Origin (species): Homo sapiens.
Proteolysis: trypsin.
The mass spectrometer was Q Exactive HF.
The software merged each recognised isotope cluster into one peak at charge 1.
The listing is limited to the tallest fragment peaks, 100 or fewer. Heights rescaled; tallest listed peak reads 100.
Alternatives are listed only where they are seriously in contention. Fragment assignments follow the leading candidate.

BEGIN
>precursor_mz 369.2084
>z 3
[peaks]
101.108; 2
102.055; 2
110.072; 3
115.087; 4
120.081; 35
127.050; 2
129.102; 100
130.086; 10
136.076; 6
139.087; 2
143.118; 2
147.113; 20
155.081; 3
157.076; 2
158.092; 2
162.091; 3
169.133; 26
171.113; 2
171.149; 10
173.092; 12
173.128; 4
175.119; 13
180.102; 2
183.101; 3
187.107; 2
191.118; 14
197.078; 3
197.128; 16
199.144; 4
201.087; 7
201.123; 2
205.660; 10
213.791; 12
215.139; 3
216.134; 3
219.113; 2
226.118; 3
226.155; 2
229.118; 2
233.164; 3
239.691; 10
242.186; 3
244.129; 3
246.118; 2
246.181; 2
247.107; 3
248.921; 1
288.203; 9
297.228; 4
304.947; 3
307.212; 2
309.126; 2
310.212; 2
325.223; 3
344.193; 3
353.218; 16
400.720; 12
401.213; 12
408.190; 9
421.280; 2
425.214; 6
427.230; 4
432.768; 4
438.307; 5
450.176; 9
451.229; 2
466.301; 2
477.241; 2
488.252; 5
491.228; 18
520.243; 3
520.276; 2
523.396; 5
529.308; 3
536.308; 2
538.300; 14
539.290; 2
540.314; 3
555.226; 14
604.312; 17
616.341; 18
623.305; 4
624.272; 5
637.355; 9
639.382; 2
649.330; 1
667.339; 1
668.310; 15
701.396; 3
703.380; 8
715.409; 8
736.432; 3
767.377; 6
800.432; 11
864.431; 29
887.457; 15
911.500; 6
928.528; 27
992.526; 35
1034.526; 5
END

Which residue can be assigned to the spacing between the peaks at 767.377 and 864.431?
The spacing comes out at 97.054. That corresponds to proline (P), residue mass 97.053.

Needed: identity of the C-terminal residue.
The residue is lysine (K).

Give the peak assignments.
147.11 y1 +K | 408.19 y3 +M[Oxidation]N | 555.23 y4 +M[Oxidation] | 668.31 y5 +L | 767.38 y6 +V | 864.43 y7 +P | 992.53 y8 +K | 242.19 b2 +IK | 438.31 b4 +PV | 129.10 y1-18 | 130.09 y1-17 | 244.13 y2-17 | 344.19 y3-64 | 491.23 y4-64 | 604.31 y5-64 | 703.38 y6-64 | 800.43 y7-64 | 928.53 y8-64 | 488.25 y8-17^2+ | 421.28 b4-17 | 101.11 imm(K)

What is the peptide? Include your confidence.
IKPVLM[Oxidation]M[Oxidation]NK
Estimated confidence: very high

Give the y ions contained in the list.
y1, y3, y4, y5, y6, y7 and y8.